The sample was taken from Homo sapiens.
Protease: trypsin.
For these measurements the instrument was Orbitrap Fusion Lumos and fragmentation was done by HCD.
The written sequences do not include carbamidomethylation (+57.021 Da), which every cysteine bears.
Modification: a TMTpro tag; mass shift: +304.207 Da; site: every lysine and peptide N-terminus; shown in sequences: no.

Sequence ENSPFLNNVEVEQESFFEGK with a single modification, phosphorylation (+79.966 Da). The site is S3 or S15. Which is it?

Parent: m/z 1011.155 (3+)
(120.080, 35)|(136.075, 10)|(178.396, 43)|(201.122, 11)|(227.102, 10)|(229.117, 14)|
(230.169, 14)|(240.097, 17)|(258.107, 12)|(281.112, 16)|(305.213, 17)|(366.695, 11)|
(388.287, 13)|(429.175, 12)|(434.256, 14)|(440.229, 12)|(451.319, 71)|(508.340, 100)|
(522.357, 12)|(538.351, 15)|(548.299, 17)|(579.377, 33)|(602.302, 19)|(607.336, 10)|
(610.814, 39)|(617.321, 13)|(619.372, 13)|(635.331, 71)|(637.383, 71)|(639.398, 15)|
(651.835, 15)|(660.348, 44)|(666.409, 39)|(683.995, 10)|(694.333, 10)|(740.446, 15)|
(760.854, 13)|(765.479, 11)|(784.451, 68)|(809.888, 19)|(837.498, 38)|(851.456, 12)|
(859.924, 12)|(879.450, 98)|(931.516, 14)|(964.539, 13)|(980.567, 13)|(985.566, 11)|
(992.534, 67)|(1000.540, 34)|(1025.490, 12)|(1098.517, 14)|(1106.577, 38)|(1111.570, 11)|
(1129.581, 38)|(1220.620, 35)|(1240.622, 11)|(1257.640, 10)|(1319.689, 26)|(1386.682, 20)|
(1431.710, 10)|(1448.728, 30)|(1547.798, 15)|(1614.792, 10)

With the modification at S15, the peptide reads ENSPFLNNVEVEQES[Phospho]FFEGK. The ion evidence from b3 at 635.331, b5 at 879.450 and b6 at 992.534 matches a modified S15 and not a modification on S3.

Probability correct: 0.99
Explained peaks: y1 (451.32), y2 (508.34), y3 (637.38), y4 (784.45), y5 (931.52), y6 (1098.52), b1 (434.26), b2 (548.30), b3 (635.33), b5 (879.45), b6 (992.53), b7 (1106.58), b8 (1220.62), b9 (1319.69), b10 (1448.73), b11 (1547.80), y3-H2O (619.37), y6-H3PO4 (1000.54), y7-H3PO4 (1129.58), y8-H3PO4 (1257.64), y9-H3PO4 (1386.68), y11-H3PO4 (1614.79), b3-H2O (617.32), b10-NH3 (1431.71), a3 (607.34), a5 (851.46), a6 (964.54), VE-CO internal (201.12), VE internal (229.12), EQ-H2O internal (240.10), EQ internal (258.11), imm. F (120.08), intact tag (305.21)